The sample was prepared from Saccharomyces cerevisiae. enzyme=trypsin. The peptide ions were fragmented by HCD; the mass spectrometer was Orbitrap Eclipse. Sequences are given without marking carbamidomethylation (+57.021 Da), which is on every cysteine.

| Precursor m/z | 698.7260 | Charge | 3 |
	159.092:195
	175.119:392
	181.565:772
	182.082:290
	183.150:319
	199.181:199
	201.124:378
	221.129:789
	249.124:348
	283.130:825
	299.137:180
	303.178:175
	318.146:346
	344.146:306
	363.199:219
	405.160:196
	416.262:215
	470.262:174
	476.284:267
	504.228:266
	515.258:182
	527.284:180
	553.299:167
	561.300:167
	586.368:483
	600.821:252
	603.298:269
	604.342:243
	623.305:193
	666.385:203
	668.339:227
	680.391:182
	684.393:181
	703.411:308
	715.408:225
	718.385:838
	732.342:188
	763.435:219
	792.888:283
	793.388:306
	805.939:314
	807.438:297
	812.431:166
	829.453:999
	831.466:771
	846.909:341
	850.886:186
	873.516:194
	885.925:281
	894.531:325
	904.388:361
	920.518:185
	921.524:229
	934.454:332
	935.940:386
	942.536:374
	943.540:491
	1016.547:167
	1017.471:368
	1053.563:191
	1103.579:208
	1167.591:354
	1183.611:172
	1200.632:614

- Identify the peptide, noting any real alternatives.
  PIPTK(+42.01)TTLPSNALNQLTSR (98%)

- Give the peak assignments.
  175.119 y1+; 183.150 a2+; 299.137 int(PSN); 363.199 y3+; 470.262 int(PTK(+42.01)T); 476.284 y4+; 600.821 y11++; 604.342 y5+; 684.393 int(PTK(+42.01)TTL); 718.385 y6+; 763.435 b7-H2O+; 831.466 y7+; 894.531 b8+; 1016.547 y9+; 1103.579 y10+; 1183.611 y11-NH3+; 1200.632 y11+

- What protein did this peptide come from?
  Acetolactate synthase catalytic subunit, mitochondrial (ILV2, P07342), residues 261 to 279.

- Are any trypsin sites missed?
  There are none.

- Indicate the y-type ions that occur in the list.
  y1, y3, y4, y5, y6, y7, y9, y10 and y11.

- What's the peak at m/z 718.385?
  The peak at m/z 718.385 is the ion y6+, which here means the last 6 residues (NQLTSR), charge 1+.